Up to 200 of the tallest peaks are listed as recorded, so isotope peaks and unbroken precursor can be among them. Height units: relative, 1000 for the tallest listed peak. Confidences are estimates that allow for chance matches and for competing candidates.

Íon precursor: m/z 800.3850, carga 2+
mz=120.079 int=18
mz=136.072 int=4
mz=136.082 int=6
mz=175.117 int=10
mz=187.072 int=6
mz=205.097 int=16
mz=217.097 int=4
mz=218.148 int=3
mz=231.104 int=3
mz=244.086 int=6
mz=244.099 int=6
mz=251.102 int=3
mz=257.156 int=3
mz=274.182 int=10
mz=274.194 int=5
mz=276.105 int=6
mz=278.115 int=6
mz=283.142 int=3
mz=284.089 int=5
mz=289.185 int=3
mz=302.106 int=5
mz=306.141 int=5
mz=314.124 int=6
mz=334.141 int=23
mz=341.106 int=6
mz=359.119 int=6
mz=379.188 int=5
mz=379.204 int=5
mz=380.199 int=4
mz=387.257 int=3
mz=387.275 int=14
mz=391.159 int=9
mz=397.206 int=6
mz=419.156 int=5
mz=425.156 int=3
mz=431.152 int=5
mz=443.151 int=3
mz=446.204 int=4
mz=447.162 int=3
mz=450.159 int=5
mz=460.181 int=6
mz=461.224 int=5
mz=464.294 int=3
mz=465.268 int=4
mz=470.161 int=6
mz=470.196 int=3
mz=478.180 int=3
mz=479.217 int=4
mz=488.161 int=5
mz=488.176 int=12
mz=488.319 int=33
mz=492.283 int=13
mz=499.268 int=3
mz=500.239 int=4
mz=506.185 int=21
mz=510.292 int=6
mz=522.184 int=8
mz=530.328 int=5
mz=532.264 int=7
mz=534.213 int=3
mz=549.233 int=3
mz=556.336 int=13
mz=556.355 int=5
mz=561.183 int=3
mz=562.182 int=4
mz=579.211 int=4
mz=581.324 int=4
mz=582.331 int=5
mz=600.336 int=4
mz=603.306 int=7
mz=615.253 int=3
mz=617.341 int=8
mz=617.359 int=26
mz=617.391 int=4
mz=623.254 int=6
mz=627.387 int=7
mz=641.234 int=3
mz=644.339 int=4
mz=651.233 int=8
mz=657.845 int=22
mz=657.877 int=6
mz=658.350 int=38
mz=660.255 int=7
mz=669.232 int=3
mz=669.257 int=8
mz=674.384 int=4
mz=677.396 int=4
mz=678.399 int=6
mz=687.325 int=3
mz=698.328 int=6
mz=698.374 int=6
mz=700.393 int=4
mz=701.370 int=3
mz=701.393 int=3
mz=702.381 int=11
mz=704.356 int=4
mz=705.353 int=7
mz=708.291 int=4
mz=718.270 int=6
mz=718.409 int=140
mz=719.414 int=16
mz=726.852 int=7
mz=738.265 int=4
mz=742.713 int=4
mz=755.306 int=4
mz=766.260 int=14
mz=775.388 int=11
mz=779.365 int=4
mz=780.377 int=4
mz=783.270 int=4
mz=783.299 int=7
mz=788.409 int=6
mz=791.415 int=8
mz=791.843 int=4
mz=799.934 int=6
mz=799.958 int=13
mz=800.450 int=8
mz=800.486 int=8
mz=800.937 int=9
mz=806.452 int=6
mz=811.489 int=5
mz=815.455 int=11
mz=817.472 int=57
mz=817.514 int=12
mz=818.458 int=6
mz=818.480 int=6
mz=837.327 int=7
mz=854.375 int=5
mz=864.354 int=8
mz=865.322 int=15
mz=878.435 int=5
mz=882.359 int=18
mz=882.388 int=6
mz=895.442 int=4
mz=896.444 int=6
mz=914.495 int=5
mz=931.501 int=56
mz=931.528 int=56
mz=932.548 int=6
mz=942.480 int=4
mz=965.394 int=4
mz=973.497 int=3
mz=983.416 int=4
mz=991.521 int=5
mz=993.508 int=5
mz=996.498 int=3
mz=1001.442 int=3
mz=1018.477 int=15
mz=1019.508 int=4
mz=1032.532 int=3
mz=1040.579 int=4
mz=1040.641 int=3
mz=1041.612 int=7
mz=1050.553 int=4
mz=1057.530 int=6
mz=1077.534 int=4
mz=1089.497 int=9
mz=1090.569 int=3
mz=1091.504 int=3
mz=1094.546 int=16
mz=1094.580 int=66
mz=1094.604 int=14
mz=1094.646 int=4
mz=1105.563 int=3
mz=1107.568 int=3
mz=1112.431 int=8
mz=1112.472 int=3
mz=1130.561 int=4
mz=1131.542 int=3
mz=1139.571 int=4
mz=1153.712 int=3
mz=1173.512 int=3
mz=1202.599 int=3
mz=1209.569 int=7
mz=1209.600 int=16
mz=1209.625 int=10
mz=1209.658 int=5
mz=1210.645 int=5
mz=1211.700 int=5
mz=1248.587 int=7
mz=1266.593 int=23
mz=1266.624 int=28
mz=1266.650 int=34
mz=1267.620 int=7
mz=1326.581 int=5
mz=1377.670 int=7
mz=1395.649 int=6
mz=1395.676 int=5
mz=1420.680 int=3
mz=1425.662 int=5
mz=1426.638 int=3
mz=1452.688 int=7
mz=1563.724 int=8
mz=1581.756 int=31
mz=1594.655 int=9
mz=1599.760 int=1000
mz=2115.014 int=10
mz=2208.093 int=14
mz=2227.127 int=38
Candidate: FGEGDYNVTETLVR [0.99]
Molecular formula: C70H106N18O25; Monoisotopic mass: 1598.7577 Da; Mass error: -1.4 ppm; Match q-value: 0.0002; Neutral mass: 1598.755 Da; Order not fixed by the main ion series: none
Fragment assignments:
| m/z | ion |
|---|---|
| 175.12 | y1 |
| 274.18 | y2 |
| 387.28 | y3 |
| 488.32 | y4 |
| 617.36 | y5 |
| 718.41 | y6 |
| 817.47 | y7 |
| 931.53 | y8 |
| 1094.58 | y9 |
| 1209.60 | y10 |
| 1266.62 | y11 |
| 1395.68 | y12 |
| 698.33 | y12++ |
| 1452.69 | y13 |
| 726.85 | y13++ |
| 205.10 | b2 |
| 334.14 | b3 |
| 391.16 | b4 |
| 506.19 | b5 |
| 669.26 | b6 |
| 783.30 | b7 |
| 882.36 | b8 |
| 983.42 | b9 |
| 1112.43 | b10 |
| 1326.58 | b12 |
| 1425.66 | b13 |
| 257.16 | y2-NH3 |
| 600.34 | y5-NH3 |
| 700.39 | y6-H2O |
| 701.37 | y6-NH3 |
| 914.50 | y8-NH3 |
| 1377.67 | y12-H2O |
| 488.18 | b5-H2O |
| 651.23 | b6-H2O |
| 766.26 | b7-NH3 |
| 864.35 | b8-H2O |
| 865.32 | b8-NH3 |
| 965.39 | b9-H2O |
| 306.14 | a3 |
| 755.31 | a7 |
| 854.38 | a8 |
| 1599.76 | precursor |
| 359.12 | internal GEGD |
| 450.16 | internal GDYN |
| 120.08 | imm(F) |
| 136.07 | imm(Y) |
| 701.39 | y6-H2O isotope |
| 719.41 | y6 isotope |
| 818.48 | y7 isotope |
| 1267.62 | y11 isotope |

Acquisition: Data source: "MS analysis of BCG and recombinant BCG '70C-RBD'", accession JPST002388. Experimental condition: organism: Mycobacterium bovis BCG; medium: Sauton medium; extract: SDS-PAGE gel band, in-gel trypsin digest. Peptides were generated by digestion with trypsin. Analysis was carried out on TripleTOF 5600.